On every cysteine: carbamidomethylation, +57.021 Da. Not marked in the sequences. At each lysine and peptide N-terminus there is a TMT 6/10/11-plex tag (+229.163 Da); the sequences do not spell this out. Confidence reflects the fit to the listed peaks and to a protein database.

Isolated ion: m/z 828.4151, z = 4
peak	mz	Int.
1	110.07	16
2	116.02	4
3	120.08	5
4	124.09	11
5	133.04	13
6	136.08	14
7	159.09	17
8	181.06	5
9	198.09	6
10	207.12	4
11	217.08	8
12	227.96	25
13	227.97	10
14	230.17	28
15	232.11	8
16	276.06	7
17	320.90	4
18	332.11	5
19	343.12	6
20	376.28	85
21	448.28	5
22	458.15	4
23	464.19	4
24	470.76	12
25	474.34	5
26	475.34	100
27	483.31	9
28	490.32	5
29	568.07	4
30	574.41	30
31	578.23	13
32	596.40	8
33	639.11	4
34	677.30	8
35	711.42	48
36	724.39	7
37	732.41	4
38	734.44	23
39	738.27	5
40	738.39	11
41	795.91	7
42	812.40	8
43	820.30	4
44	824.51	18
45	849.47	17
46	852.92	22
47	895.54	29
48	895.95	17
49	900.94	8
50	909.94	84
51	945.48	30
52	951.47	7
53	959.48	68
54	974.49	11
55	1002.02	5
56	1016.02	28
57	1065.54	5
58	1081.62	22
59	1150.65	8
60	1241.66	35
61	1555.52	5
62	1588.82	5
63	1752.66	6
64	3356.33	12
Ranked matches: {"GPVLDIAWCPHNDNVIASGSEDCVVK": 0.90}
Chemical formula: C138[13C]8H230N36[15N]2O45S2
Share of listed intensity explained: 74%
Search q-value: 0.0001
Source protein: Coronin (coro, A0A0B4KEJ7)
Location: 82-107
Order not shown by the fragments: G1-V3, P10-H11, N12-D13, A17-G19, S20-E21
Peak labels:
y2: 475.34
y1: 376.28
b14^2+: 909.94
b15^2+: 959.48
b5: 711.42
b9: 1241.66
y3: 574.41
b7: 895.54
whole tag: 230.17
b16^2+: 1016.02
y4: 734.44
b13^2+: 852.92
b8: 1081.62
b6: 824.51
immonium W: 159.09
y5: 849.47
immonium H: 110.07
immonium C(cam): 133.04
int(PHNDN): 578.23
b11^2+: 738.39
b3: 483.31
int(SE): 217.08
int(PHNDNV): 677.30
b4: 596.40
b14-H2O^2+: 900.94
int(DC): 276.06
y13-H2O: 1588.82
y7: 1065.54
int(SED): 332.11
int(PHND): 464.19

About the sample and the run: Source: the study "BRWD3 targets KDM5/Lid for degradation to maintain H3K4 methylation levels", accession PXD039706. Sample source (organism): Drosophila melanogaster. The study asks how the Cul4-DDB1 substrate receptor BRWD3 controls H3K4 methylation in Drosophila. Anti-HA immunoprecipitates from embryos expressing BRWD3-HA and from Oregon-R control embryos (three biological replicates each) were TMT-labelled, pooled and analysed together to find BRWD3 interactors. Proteins were subjected to digestion with trypsin. Instrument and fragmentation method: Orbitrap Fusion, HCD.